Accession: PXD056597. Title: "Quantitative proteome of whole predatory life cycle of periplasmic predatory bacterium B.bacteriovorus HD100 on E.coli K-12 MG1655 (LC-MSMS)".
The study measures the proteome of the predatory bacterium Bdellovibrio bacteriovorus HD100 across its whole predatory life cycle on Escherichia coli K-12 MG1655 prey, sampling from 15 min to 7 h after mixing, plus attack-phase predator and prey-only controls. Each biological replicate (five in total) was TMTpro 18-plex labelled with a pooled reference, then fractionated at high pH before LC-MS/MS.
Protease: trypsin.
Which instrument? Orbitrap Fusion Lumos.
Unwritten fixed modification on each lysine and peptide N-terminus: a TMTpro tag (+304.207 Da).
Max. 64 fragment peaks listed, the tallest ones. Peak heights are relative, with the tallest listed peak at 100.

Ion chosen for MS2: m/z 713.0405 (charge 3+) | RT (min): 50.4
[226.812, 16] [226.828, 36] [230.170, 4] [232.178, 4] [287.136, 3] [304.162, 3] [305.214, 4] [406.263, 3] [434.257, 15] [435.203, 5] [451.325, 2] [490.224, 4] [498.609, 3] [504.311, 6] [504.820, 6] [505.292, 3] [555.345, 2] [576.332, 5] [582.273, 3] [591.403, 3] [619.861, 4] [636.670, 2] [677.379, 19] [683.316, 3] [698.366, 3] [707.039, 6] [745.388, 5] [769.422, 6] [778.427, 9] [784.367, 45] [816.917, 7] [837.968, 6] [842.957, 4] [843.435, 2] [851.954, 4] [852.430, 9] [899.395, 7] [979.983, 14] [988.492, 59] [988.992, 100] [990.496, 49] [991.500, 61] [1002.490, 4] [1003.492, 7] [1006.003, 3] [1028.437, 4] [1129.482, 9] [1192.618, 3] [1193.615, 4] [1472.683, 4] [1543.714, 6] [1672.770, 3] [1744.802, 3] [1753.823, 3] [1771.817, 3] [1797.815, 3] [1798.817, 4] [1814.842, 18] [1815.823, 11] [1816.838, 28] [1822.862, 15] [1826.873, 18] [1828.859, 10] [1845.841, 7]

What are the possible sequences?
EAAKTEDTTFMER (confident)

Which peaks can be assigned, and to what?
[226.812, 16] [unknown] [226.828, 36] [unknown] [230.170, 4] [unknown] [232.178, 4] [unknown] [287.136, 3] [y2-NH3] [304.162, 3] [y2] [305.214, 4] [intact tag] [406.263, 3] [a1] [434.257, 15] [b1] [435.203, 5] [y3] [451.325, 2] [unknown] [490.224, 4] [unknown] [498.609, 3] [unknown] [504.311, 6] [unknown] [504.820, 6] [b4 2+] [505.292, 3] [b2] [555.345, 2] [b5 2+] [576.332, 5] [b3] [582.273, 3] [y4] [591.403, 3] [unknown] [619.861, 4] [b6 2+] [636.670, 2] [unknown] [677.379, 19] [b7 2+] [683.316, 3] [y5] [698.366, 3] [unknown] [707.039, 6] [parent-H2O 3+] [745.388, 5] [unknown] [769.422, 6] [b9-H2O 2+] [778.427, 9] [b9 2+] [784.367, 45] [y6] [816.917, 7] [y11 2+] [837.968, 6] [unknown] [842.957, 4] [b10-H2O 2+] [843.435, 2] [unknown] [851.954, 4] [b10 2+] [852.430, 9] [y12 2+] [899.395, 7] [y7] [979.983, 14] [unknown] [988.492, 59] [unknown] [988.992, 100] [unknown] [990.496, 49] [unknown] [991.500, 61] [unknown] [1002.490, 4] [unknown] [1003.492, 7] [unknown] [1006.003, 3] [unknown] [1028.437, 4] [y8] [1129.482, 9] [y9] [1192.618, 3] [unknown] [1193.615, 4] [unknown] [1472.683, 4] [unknown] [1543.714, 6] [unknown] [1672.770, 3] [unknown] [1744.802, 3] [unknown] [1753.823, 3] [unknown] [1771.817, 3] [unknown] [1797.815, 3] [unknown] [1798.817, 4] [unknown] [1814.842, 18] [unknown] [1815.823, 11] [unknown] [1816.838, 28] [unknown] [1822.862, 15] [unknown] [1826.873, 18] [unknown] [1828.859, 10] [unknown] [1845.841, 7] [unknown]